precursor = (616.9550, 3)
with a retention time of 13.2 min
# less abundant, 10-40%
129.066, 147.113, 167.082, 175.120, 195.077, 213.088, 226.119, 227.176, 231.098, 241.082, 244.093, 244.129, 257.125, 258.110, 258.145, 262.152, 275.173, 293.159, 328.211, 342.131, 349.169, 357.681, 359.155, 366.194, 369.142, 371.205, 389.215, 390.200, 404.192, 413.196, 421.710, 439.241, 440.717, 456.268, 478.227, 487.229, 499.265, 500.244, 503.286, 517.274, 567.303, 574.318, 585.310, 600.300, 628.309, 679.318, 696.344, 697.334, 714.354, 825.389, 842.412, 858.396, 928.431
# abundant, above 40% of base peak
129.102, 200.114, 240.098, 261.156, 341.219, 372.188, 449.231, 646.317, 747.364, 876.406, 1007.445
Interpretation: [+43.0058]-RKQEEQMETEQQNK (very strong)
Backbone bonds with an ion: 13 of 13
Observed mass: 1847.843 Da
What each peak is: y_2 (261.156), y_6 (747.364), y_1-H2O (129.102), y_7 (876.406), b_1 (200.114), y_3-NH3 (372.188), internal QE-H2O (240.098), y_5 (646.317), y_8 (1007.445), y_1 (147.113), y_4-NH3 (500.244), b_5-H2O (696.344), b_5 (714.354), b_3 (456.268), y_4 (517.274), b_6 (842.412), b_4 (585.310), y_2-NH3 (244.129), b_4-H2O (567.303), y_7-H2O (858.396), internal TEQ (359.155), b_6-NH3^2+ (413.196), b_3-NH3 (439.241), internal QE (258.110), b_5-NH3 (697.334), y_4-H2O (499.265), y_3 (389.215), y_3-H2O (371.205), internal ET-H2O (213.088), b_6^2+ (421.710), internal ET (231.098), b_4^2+ (293.159), b_5-NH3^2+ (349.169), b_2 (328.211), b_5^2+ (357.681), b_7^2+ (487.229), b_7-H2O^2+ (478.227), internal QQ (257.125), y_5-H2O (628.309)

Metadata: The sample under study is from Homo sapiens. The sample: clinical group: histologically normal; time: adult; material: CD4+ T cells; extract: basic reversed-phase peptide fractionation; method: basic reversed-phase fractionation, LTQ Orbitrap Elite; fraction: 16. Proteins were subjected to digestion with trypsin. Fragmentation technique: HCD.